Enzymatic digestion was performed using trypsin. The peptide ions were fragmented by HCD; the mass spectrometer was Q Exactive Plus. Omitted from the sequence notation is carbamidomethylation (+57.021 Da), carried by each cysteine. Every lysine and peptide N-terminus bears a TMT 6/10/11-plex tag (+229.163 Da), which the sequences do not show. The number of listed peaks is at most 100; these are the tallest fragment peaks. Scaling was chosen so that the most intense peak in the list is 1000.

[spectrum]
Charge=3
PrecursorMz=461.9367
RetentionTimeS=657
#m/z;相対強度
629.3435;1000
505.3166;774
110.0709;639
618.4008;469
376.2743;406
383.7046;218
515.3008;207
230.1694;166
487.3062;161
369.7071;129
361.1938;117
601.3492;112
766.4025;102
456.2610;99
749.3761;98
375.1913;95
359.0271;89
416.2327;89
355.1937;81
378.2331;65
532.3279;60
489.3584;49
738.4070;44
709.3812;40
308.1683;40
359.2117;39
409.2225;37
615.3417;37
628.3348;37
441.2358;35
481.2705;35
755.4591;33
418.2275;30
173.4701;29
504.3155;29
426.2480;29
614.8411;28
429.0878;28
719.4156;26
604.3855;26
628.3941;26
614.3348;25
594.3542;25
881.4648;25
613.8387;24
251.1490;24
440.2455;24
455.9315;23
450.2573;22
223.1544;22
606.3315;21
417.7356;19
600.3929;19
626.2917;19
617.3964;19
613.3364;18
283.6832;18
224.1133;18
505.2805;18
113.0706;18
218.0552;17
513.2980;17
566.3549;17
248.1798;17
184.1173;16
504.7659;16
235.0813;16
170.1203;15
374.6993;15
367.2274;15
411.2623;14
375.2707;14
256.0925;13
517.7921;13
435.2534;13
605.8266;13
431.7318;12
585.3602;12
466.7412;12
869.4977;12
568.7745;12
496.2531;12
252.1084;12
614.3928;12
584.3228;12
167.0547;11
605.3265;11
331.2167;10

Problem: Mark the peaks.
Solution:
110.07  H immonium
223.15  int(HL-CO)
224.11  int(NH-CO)
230.17  tag ion
251.15  int(HL)
252.11  int(NH)
331.22  a1
359.21  b1
374.70  b5-H2O++
375.19  b5-NH3++
376.27  y1
378.23  y4++
383.70  b5++
416.23  b2
426.25  y5-H2O++
431.73  b6-NH3++
435.25  y5++
440.25  b6++
455.93  parent-H2O+++
456.26  parent-NH3+++
487.31  a3
496.25  b7-NH3++
504.77  b7++
505.32  y2
513.30  y7++
515.30  b3
600.39  y3-H2O
601.35  a4
618.40  y3
629.34  b4
738.41  a5
749.38  b5-NH3
755.46  y4
766.40  b5
869.50  y5

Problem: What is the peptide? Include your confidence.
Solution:
- EGVNHLEK 99%

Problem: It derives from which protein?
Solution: Uncharacterized protein (CTHT_0060200, G0SEZ1, Chaetomium thermophilum), residues 63 to 70.

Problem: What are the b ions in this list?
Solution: b1, b2, b3, b4, b5, b6 and b7.

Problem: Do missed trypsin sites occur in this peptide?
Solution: It has none.